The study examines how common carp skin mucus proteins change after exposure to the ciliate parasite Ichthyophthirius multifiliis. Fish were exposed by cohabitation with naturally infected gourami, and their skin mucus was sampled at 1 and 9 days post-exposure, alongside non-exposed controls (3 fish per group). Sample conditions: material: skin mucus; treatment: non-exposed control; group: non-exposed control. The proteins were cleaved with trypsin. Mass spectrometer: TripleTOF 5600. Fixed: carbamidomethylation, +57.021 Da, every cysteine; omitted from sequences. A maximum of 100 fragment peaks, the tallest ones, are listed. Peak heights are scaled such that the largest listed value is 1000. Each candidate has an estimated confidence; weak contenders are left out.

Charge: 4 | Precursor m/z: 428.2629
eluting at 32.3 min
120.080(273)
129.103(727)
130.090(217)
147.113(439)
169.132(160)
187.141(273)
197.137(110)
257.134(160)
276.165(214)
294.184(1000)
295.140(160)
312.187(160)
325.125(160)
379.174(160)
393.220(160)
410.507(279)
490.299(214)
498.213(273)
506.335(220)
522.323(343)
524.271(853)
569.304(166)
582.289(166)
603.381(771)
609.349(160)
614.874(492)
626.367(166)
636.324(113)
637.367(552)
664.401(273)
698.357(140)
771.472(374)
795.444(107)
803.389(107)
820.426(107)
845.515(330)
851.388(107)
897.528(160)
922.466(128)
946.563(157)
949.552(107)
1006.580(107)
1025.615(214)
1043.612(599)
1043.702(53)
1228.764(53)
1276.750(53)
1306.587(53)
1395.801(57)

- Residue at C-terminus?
  Residue: lysine (K).

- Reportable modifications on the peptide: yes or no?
  No, none to report.

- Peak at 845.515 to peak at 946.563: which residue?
  Here the gap is 101.048, a match for threonine (T) with its residue mass of 101.048.

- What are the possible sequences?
  * APTIVGKPTNKPVLFK | very strong, 99%

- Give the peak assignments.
  y1 +K	147.11
y2 +F	294.18
y4 +VL	506.34
y5 +P	603.38
y7 +NK	845.52
y8 +T	946.56
y9 +P	1043.61
y9^2	522.32
y11 +GK	1228.76
y11^2	614.87
y12^2 +V	664.40
y14^2 +TI	771.47
y1-18	129.10
y9-18	1025.62
int. PTNKPV	637.37
imm F	120.08

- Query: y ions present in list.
  y1, y2, y4, y5, y7, y8, y9, y11, y12 and y14.